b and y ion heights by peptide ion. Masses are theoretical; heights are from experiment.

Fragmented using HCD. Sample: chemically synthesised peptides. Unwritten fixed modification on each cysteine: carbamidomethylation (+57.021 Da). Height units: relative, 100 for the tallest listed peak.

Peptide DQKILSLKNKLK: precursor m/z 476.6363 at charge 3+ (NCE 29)
  (592.908, 100) [y10(2+)]
  (528.861, 54) [y9(2+)]
  (147.113, 45) [y1]
  (244.093, 29) [b2]
  (502.335, 29) [y4]
  (472.319, 21) [y8(2+)]
  (630.430, 20) [y5]
  (485.272, 16) [b4]
  (415.777, 14) [y7(2+)]
  (260.197, 12) [y2]
  (641.398, 11) [b11(2+)]
  (830.546, 11) [y7]
  (315.719, 9) [y5(2+)]
  (584.856, 9) [b10(2+)]
  (598.356, 7) [b5]
  (943.630, 7) [y8]
  (372.188, 5) [b3]
  (372.261, 5) [y6(2+)]
  (656.937, 5) [y11(2+)]
  (685.388, 5) [b6]
  (388.292, 4) [y3]
  (743.514, 4) [y6]

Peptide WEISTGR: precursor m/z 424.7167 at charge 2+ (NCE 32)
  (533.304, 100) [y5]
  (662.347, 76) [y6]
  (420.220, 49) [y4]
  (316.129, 14) [b2]
  (175.119, 9) [y1]
  (333.188, 6) [y3]
  (232.140, 4) [y2]

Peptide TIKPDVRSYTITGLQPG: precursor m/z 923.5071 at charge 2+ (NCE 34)
  (173.092, 100) [y2]
  (1503.780, 27) [y14]
  (716.893, 21) [b13(2+)]
  (1545.864, 20) [b14]
  (1673.922, 19) [b15]
  (1432.779, 18) [b13]
  (1291.700, 16) [y12]
  (215.139, 12) [b2]
  (1274.710, 11) [b11]
  (581.317, 10) [b10(2+)]
  (773.435, 9) [b14(2+)]
  (1060.579, 9) [b9]
  (1161.626, 8) [b10]
  (572.304, 6) [y6]
  (688.383, 6) [b12(2+)]
  (637.859, 5) [b11(2+)]
  (837.465, 5) [b15(2+)]
  (301.151, 3) [y3]
  (530.793, 3) [b9(2+)]

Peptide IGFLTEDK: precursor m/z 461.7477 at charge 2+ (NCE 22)
  (809.404, 100) [y7]
  (752.383, 46) [y6]
  (605.314, 29) [y5]
  (492.230, 27) [y4]
  (171.113, 25) [b2]
  (376.695, 15) [y6(2+)]
  (318.181, 14) [b3]
  (262.140, 6) [y2]
  (391.182, 3) [y3]
  (431.265, 3) [b4]
  (147.113, 2) [y1]
  (776.383, 1) [b7]

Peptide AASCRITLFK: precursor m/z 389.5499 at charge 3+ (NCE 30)
  (512.784, 100) [y8(2+)]
  (147.113, 66) [y1]
  (548.303, 59) [y9(2+)]
  (294.181, 53) [y2]
  (143.081, 37) [b2]
  (469.268, 11) [y7(2+)]
  (389.253, 8) [y6(2+)]
  (407.265, 8) [y3]
  (508.313, 8) [y4]
  (937.529, 2) [y7]
  (621.397, 1) [y5]
  (777.498, 1) [y6]

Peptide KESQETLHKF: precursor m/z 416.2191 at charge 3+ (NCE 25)
  (431.240, 100) [y3]
  (294.181, 55) [y2]
  (544.324, 55) [y4]
  (645.372, 55) [y5]
  (495.256, 40) [y8(2+)]
  (559.777, 40) [y9(2+)]
  (602.278, 35) [b5]
  (166.086, 30) [y1]
  (323.190, 30) [y5(2+)]
  (703.326, 30) [b6]
  (473.235, 25) [b4]
  (541.285, 25) [b9(2+)]
  (774.414, 25) [y6]
  (272.666, 15) [y4(2+)]
  (173.092, 10) [b3(2+)]
  (258.145, 10) [b2]
  (301.643, 10) [b5(2+)]
  (477.238, 10) [b8(2+)]
  (816.410, 5) [b7]

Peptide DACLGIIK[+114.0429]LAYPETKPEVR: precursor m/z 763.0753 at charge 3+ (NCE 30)
  (955.521, 100) [y8]
  (914.520, 82) [y15(2+)]
  (347.102, 72) [b3]
  (478.264, 62) [y8(2+)]
  (829.467, 48) [y13(2+)]
  (971.062, 31) [y16(2+)]
  (772.925, 30) [y12(2+)]
  (500.283, 27) [y4]
  (517.208, 25) [b5]
  (1118.584, 24) [y9]
  (1189.621, 21) [y10]
  (274.187, 18) [y2]
  (559.796, 18) [y9(2+)]
  (630.292, 17) [b6]
  (729.425, 16) [y6]
  (886.009, 16) [y14(2+)]
  (1302.705, 13) [y11]
  (651.856, 12) [y11(2+)]
  (187.071, 11) [b2]
  (743.376, 8) [b7]
  (858.468, 8) [y7]
  (1051.077, 8) [y17(2+)]
  (460.186, 7) [b4]
  (628.378, 7) [y5]
  (175.119, 6) [y1]
  (595.314, 6) [y10(2+)]
  (985.514, 4) [b8]
  (365.216, 3) [y6(2+)]
  (1169.635, 3) [b10]
  (493.260, 2) [b8(2+)]
  (1098.598, 2) [b9]
  (1332.698, 2) [b11]
  (1544.843, 2) [y12]
  (549.802, 1) [b9(2+)]
  (715.379, 1) [b12(2+)]